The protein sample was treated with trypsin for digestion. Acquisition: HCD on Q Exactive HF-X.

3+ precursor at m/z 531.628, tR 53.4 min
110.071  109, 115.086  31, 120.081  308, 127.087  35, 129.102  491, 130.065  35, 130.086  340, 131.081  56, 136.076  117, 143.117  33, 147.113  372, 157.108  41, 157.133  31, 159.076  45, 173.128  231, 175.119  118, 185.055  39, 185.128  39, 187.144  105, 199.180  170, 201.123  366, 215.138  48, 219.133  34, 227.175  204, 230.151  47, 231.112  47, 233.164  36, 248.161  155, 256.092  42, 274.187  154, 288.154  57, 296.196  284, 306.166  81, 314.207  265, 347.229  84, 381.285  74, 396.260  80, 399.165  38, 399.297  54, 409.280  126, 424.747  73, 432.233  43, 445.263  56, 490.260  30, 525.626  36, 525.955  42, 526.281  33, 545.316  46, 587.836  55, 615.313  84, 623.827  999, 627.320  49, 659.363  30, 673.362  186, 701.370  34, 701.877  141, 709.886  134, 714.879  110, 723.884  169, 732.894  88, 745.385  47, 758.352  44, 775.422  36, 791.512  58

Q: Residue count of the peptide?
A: Peptide length = 12 residues.

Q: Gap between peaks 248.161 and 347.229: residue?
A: Observed 99.068, residue mass 99.068, matched to valine (V).

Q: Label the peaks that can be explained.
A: 120.081 = Imm-F, 129.102 = y1-H2O+, 130.086 = y1-NH3+, 147.113 = y1+, 173.128 = internal VT-CO, 201.123 = internal VT, 230.151 = y2-H2O+, 248.161 = y2+, 347.229 = y3+, 399.165 = internal PWD, 424.747 = b6++, 432.233 = b3+, 525.626 = parent-H2O+++, 525.955 = parent-NH3+++, 545.316 = b4+, 615.313 = b9-NH3++, 623.827 = b9++, 673.362 = b10++, 709.886 = y11-H2O++, 714.879 = b11-H2O++, 723.884 = b11++, 745.385 = y6+

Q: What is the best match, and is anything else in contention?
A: RQFLFRPWDVTK 99%

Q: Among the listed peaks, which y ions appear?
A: y1, y2, y3 and y6.

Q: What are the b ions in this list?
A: b3, b4, b6, b9, b10 and b11.

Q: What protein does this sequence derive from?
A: Ubiquitin-like modifier-activating enzyme 1 (UBA1, P22314), residues 515 to 526.

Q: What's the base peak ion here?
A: The annotation at m/z 623.827 is b9++, which stands for the first 9 residues (RQFLFRPWD), charge 2+.